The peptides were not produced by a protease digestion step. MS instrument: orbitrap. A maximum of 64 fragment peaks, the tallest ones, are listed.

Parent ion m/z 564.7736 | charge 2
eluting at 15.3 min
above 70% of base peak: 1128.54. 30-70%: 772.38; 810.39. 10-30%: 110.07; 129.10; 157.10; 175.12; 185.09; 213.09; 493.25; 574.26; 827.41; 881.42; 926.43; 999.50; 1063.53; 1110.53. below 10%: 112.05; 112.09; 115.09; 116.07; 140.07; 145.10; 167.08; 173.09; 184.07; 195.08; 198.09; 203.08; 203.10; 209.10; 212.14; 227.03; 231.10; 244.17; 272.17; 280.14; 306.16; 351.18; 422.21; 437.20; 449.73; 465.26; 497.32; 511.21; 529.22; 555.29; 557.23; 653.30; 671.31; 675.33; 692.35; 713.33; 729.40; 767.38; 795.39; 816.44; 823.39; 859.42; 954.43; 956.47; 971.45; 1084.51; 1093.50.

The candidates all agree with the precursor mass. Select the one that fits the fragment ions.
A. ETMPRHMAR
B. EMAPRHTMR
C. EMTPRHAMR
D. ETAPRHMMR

D
The matched b and y ions number 5 for A, 5 for B, 5 for C and 12 for D.

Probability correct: 0.99
Peak annotations: y1 175.12; y2 306.16; y3 437.20; y4 574.26; y6 827.41; y7^2+ 449.73; y8 999.50; b2 231.10; b5 555.29; b6 692.35; b7 823.39; b8 954.43; y4-NH3 557.23; y5-NH3 713.33; y6-NH3 810.39; y7-NH3 881.42; b2-H2O 213.09; a2 203.10; a7 795.39; a8 926.43; p 1128.54; PRHMM internal 653.30; H immonium 110.07; R-NH3 immonium 112.09
Probable second peptide in the scan: ATPSPSNETPK, 2+, precursor 564.78. Ions: b2 173.09; y2 244.17; y6 675.33; y7 772.38; y8 859.42; y9 956.47